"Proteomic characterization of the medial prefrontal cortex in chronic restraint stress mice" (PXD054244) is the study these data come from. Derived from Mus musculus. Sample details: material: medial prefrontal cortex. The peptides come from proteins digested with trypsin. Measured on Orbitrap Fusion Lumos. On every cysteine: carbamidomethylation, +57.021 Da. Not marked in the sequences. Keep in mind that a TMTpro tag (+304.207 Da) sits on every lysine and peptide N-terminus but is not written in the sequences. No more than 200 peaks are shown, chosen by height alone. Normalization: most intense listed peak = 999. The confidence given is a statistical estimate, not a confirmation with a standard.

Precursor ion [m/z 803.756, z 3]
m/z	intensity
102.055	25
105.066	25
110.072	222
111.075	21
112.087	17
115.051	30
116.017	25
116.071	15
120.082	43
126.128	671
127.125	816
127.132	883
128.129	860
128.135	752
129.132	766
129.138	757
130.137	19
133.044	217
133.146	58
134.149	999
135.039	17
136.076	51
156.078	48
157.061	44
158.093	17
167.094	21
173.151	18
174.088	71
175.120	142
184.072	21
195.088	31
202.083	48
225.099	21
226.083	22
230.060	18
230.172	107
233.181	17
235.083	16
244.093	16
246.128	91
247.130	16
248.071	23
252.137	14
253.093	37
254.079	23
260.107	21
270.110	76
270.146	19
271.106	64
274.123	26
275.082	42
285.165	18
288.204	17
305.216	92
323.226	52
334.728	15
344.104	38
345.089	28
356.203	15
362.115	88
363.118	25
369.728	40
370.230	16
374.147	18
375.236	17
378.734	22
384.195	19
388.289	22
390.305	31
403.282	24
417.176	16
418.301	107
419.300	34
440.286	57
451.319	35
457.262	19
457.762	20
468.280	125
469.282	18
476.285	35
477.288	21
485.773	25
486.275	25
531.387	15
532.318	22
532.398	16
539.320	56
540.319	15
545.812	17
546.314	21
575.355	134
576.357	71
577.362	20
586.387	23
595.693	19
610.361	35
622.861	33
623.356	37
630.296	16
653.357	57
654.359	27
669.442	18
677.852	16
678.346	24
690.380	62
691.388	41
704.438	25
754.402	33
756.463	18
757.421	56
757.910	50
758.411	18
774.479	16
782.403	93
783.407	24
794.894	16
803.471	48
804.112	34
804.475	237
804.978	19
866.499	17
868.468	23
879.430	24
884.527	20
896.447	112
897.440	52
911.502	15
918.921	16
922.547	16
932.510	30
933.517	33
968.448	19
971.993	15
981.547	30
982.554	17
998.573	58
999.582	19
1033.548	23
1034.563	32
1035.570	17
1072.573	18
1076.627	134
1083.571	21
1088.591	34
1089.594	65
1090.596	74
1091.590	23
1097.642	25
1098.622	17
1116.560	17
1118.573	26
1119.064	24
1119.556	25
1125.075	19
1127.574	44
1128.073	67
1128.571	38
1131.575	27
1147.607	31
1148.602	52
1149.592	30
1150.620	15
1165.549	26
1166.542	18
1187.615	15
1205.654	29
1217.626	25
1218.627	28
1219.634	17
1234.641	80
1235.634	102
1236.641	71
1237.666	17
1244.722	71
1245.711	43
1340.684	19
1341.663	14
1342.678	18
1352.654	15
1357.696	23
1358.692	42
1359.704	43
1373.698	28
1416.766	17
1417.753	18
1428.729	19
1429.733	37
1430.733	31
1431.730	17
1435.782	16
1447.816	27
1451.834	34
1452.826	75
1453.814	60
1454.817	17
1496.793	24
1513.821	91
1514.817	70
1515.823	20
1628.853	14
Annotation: 102.06 immonium E | 112.09 immonium R-NH3 | 120.08 immonium F | 126.13 reporter | 127.13 reporter | 127.13 reporter | 128.13 reporter | 128.14 reporter | 129.13 reporter | 129.14 reporter | 130.14 reporter | 133.15 reporter | 134.15 reporter | 136.08 immonium Y | 158.09 y1-NH3 | 175.12 y1 | 270.11 internal-PGD | 305.22 whole tag | 417.18 internal-PGDF | 440.29 a1 | 468.28 b1 | 469.28 b1 isotope | 539.32 b2 | 540.32 b2 isotope | 622.86 y7++ | 653.36 b3 | 654.36 b3 isotope | 704.44 y3-NH3 | 757.42 y10++ | 782.40 b4 | 783.41 b4 isotope | 879.43 b5-NH3 | 884.53 y4 | 896.45 b5 | 981.55 y5-NH3 | 982.55 y5-NH3 isotope | 998.57 y5 | 999.58 y5 isotope | 1097.64 y6 | 1165.55 b8 | 1244.72 y7 | 1416.77 y9 | 1496.79 y10-NH3 | 1513.82 y10 | 1514.82 y10 isotope | 1515.82 y10 2nd isotope
Top hit: YANENPGDFVNYNKR
Match confidence: confident
PTMs: only the fixed ones; Molecular formula: C95[13C]14H163N25[15N]4O32; Calculated monoisotopic mass: 2408.2370 Da; Cleavages seen: 11 of 14; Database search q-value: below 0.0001; Protein match: Inactive phospholipase C-like protein 2 (Plcl2, Q8K394); Organism: Mus musculus